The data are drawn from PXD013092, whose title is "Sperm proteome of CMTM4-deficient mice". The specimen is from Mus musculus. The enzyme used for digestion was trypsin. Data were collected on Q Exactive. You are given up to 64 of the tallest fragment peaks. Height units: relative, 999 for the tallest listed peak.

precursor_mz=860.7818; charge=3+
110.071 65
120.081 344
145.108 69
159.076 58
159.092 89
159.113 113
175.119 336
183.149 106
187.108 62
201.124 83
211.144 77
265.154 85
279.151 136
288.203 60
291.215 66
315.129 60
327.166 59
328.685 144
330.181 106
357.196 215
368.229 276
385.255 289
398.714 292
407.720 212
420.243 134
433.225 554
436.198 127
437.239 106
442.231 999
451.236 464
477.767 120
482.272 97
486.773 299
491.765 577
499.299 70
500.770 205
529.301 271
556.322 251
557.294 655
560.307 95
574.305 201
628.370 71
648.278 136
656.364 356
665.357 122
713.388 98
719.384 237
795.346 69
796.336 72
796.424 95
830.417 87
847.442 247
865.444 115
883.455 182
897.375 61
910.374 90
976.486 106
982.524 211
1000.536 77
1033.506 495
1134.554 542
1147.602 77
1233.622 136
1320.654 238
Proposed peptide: [+144.1021]-FQHVGTSVFLSVTGEQYGNPIR, probability 0.99
PTMs: an iTRAQ 4-plex tag on the N-terminus
Error: -0.7 ppm
Share of listed intensity explained: 81%
Bonds covered: 19 of 21
Organism: Mus musculus
Peak identities:
175.119 y_1
288.203 y_2
385.255 y_3
499.299 y_4
556.322 y_5
719.384 y_6
847.442 y_7
976.486 y_8
1033.506 y_9
1134.554 y_10
1233.622 y_11
1320.654 y_12
557.294 b_3
279.151 b_3(2+)
656.364 b_4
328.685 b_4(2+)
713.388 b_5
357.196 b_5(2+)
407.720 b_6(2+)
451.236 b_7(2+)
1000.536 b_8
500.770 b_8(2+)
1147.602 b_9
574.305 b_9(2+)
368.229 y_3-NH3
482.272 y_4-NH3
830.417 y_7-NH3
796.424 b_6-H2O
398.714 b_6-H2O(2+)
883.455 b_7-H2O
442.231 b_7-H2O(2+)
982.524 b_8-H2O
491.765 b_8-H2O(2+)
665.357 b_11-H2O(2+)
529.301 a_3
628.370 a_4
159.076 internal-GT
159.113 internal-SV-CO
183.149 internal-PI-CO
187.108 internal-SV
201.124 internal-LS
211.144 internal-PI
315.129 internal-GEQ
110.071 imm H
120.081 imm F
145.108 whole tag